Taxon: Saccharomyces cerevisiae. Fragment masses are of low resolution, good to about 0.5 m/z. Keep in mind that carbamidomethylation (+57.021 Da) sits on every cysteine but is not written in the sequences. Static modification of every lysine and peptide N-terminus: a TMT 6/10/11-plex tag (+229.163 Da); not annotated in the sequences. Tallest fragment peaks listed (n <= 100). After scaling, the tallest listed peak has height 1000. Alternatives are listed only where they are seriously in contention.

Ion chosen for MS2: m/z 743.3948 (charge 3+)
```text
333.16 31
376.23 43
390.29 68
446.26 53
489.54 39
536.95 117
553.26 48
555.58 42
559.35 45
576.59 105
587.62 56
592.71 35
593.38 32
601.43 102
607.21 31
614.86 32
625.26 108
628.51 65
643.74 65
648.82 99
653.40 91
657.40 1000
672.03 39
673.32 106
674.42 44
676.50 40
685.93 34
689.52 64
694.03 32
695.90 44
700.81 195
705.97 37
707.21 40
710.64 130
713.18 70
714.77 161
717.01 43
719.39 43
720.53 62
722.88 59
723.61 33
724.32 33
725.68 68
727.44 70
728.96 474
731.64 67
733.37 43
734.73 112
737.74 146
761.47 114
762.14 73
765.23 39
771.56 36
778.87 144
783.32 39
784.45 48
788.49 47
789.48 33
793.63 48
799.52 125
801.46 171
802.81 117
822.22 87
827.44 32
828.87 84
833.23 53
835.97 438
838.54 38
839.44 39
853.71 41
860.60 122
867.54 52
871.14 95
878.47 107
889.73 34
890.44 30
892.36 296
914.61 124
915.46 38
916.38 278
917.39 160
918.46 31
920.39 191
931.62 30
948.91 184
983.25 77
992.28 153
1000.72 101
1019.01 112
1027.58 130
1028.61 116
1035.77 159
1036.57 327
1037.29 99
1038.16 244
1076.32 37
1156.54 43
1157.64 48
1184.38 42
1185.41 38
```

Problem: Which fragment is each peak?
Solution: y3+ at 333.16 | b1+ at 390.29 | y4+ at 446.26 | b6++ at 536.95 | b2+ at 553.26 | y5+ at 559.35 | b7++ at 601.43 | y6+ at 673.32 | y6+ isotope at 674.42 | y12++ or b9++ at 714.77 | prec-H2O+++ at 737.74 | b10++ at 778.87 | y7+ or b4+ at 801.46 | y14++ at 838.54 | b12++ at 892.36 | y8+ at 914.61 | y8+ isotope at 915.46 | b5+ at 916.38 | b5+ isotope at 917.39 | y15++ at 920.39 | b13++ at 948.91 | b14++ at 992.28 | y9+ or b15++ at 1027.58

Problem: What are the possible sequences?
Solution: {"CYFTDREILQNIISAR": "99%"}